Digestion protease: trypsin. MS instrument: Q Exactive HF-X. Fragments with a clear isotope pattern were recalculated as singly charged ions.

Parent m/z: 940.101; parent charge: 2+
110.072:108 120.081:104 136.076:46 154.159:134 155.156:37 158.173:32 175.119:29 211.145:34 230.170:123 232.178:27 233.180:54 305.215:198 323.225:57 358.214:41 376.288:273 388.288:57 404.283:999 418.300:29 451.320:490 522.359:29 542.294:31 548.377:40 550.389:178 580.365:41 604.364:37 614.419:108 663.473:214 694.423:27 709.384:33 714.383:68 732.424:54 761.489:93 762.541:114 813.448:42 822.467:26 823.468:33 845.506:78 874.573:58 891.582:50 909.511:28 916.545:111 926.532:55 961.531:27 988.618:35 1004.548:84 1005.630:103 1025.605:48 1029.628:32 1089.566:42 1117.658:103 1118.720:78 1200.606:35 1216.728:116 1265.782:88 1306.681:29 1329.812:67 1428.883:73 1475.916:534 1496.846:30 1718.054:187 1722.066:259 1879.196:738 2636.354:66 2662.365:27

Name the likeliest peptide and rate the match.
(+304.21)-VPIFLNEVLVK(+304.21), 99%

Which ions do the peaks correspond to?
{"120.081": "immonium F", "211.145": "internal-PI", "305.215": "intact tag", "358.214": "internal-PIF", "376.288": "a1", "404.283": "b1", "451.320": "y1", "550.389": "y2", "614.419": "b3", "663.473": "y3", "714.383": "internal-PIFLNE", "761.489": "b4", "762.541": "y4", "874.573": "b5", "891.582": "y5", "988.618": "b6", "1005.630": "y6", "1117.658": "b7", "1118.720": "y7", "1216.728": "b8", "1265.782": "y8", "1329.812": "b9", "1428.883": "b10", "1475.916": "y10", "1879.196": "precursor"}